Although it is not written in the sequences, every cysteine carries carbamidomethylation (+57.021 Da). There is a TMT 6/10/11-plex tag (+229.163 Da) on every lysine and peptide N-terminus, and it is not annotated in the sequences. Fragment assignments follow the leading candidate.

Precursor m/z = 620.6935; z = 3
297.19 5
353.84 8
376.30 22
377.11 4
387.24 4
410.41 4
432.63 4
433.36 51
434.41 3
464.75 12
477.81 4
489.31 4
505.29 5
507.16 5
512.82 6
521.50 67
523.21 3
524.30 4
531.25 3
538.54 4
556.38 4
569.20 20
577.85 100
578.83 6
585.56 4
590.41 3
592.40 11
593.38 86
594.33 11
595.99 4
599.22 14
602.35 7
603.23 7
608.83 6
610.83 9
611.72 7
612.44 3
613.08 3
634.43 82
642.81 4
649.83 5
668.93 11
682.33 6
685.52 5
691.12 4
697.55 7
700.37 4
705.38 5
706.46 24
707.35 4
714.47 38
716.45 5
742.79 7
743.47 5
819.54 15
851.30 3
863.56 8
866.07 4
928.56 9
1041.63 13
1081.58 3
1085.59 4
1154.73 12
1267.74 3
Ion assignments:
m/z 376.30: y1
m/z 433.36: y2
m/z 593.38: y3
m/z 297.19: y3++
m/z 706.46: y4
m/z 353.84: y4++
m/z 819.54: y5
m/z 410.41: y5++
m/z 685.52: b5
m/z 928.56: b7
m/z 464.75: b7++
m/z 1041.63: b8
m/z 521.50: b8++
m/z 1154.73: b9
m/z 577.85: b9++
m/z 1267.74: b10
m/z 634.43: b10++
m/z 714.47: b11++
m/z 377.11: y1 iso1
m/z 434.41: y2 iso1
m/z 594.33: y3 iso1
m/z 707.35: y4 iso1
Ranked matches:
1) TSGPLNEILICGK 0.99
PTMs: only the fixed ones; Calculated monoisotopic mass: 1859.0592 Da; Intensity explained: 71%; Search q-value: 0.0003; Protein match: PHD finger protein 19 (PHF19, Q5T6S3); Protein's organism: Homo sapiens; Observed mass: 1859.059 Da; Residues whose order the peaks leave open: T1-L5, N6-E7

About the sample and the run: The material is from Homo sapiens. The sample: fraction: 17. The proteins underwent trypsin digestion. Spectra from Orbitrap Fusion Lumos, fragmentation method CID. Low-resolution MS/MS; allow 0.5 m/z on fragment masses.